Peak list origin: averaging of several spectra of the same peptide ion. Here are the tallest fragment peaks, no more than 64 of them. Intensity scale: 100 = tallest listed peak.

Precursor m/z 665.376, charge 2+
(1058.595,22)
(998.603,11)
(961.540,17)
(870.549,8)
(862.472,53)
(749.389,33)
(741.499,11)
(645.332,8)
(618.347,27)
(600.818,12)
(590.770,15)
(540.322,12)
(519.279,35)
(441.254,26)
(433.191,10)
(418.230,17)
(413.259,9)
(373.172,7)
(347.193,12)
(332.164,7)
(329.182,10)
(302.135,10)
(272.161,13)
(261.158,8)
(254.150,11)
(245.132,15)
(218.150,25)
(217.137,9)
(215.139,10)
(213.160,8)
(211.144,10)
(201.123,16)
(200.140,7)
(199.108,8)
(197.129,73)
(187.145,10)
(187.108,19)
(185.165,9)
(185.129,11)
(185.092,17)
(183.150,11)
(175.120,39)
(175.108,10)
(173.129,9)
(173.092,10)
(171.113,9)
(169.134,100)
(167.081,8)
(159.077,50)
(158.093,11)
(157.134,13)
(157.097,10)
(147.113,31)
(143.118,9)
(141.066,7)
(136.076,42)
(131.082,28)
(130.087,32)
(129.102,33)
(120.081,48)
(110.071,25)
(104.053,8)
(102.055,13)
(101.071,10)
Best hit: SALPVLMVTAEAK (confidence 99%)
PTMs: none | Formula: C59H104N14O18S | Theoretical neutral mass: 1328.7374 Da | Intensity explained: 46% | Source protein: Chemotaxis protein CheY (cheY, P0AE67) | Position in protein: 79-91 | Species: Escherichia coli | Order not fixed by the main ion series: S1-A2
Peak identities:
(1058.595,22) [y10]
(998.603,11) [none]
(961.540,17) [y9]
(870.549,8) [none]
(862.472,53) [y8]
(749.389,33) [y7]
(741.499,11) [none]
(645.332,8) [none]
(618.347,27) [y6]
(600.818,12) [none]
(590.770,15) [none]
(540.322,12) [internal-PVLMV]
(519.279,35) [y5]
(441.254,26) [internal-PVLM]
(433.191,10) [none]
(418.230,17) [y4]
(413.259,9) [none]
(373.172,7) [internal-TAEA]
(347.193,12) [y3]
(332.164,7) [internal-MVT]
(329.182,10) [y3-H2O]
(302.135,10) [internal-TAE]
(272.161,13) [b3]
(261.158,8) [none]
(254.150,11) [b3-H2O]
(245.132,15) [none]
(218.150,25) [y2]
(217.137,9) [none]
(215.139,10) [none]
(213.160,8) [none]
(211.144,10) [none]
(201.123,16) [y2-NH3]
(200.140,7) [y2-H2O]
(199.108,8) [none]
(197.129,73) [none]
(187.145,10) [none]
(187.108,19) [none]
(185.165,9) [none]
(185.129,11) [none]
(185.092,17) [none]
(183.150,11) [none]
(175.120,39) [none]
(175.108,10) [none]
(173.129,9) [none]
(173.092,10) [none]
(171.113,9) [none]
(169.134,100) [none]
(167.081,8) [none]
(159.077,50) [b2]
(158.093,11) [none]
(157.134,13) [none]
(157.097,10) [none]
(147.113,31) [y1]
(143.118,9) [none]
(141.066,7) [b2-H2O]
(136.076,42) [none]
(131.082,28) [a2]
(130.087,32) [y1-NH3]
(129.102,33) [y1-H2O]
(120.081,48) [none]
(110.071,25) [none]
(104.053,8) [immonium M]
(102.055,13) [immonium E]
(101.071,10) [none]

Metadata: Species sampled: Escherichia coli. Fragmentation mode: HCD.